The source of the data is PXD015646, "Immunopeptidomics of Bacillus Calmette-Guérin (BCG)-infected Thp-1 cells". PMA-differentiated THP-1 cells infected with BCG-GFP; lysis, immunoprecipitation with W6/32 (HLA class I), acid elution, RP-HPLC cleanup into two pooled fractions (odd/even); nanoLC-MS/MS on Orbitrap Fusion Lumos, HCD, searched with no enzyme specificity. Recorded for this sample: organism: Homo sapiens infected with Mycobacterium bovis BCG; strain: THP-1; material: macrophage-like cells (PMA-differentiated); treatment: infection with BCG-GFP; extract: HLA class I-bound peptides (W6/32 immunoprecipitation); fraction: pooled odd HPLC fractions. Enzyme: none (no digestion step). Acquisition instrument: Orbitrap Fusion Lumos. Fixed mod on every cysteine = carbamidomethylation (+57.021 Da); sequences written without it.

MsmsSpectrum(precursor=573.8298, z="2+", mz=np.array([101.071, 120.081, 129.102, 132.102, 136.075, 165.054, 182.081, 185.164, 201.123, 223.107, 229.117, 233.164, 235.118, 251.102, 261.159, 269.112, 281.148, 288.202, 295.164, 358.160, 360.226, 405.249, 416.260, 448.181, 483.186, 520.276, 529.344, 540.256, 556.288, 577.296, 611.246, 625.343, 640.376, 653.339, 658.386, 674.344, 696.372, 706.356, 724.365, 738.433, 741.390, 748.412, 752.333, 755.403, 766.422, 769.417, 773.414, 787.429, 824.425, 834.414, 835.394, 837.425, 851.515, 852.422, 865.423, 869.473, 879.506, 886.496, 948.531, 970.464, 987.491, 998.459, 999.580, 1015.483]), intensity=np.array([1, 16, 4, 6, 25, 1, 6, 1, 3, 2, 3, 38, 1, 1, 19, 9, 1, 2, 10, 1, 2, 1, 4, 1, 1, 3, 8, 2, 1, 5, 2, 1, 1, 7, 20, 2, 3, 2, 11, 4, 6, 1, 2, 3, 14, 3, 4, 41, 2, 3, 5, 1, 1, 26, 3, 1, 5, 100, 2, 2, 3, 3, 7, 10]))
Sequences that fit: {"FIVEEIQRI": "secure, 99%"}
PTMs: none
Chemical formula: C53H87N13O15
Mass error: +0.5 ppm
Explained intensity: 58%
Stretches of unproven order: none
Peak assignments: {"132.102": "y1", "288.202": "y2", "416.260": "y3", "529.344": "y4", "658.386": "y5", "787.429": "y6", "886.496": "y7", "999.580": "y8", "261.159": "b2", "360.226": "b3", "640.376": "y5-H2O", "769.417": "y6-H2O", "869.473": "y7-NH3", "233.164": "a2", "201.123": "internal VE-CO", "229.117": "internal VE", "358.160": "internal VEE", "101.071": "immonium Q", "120.081": "immonium F"}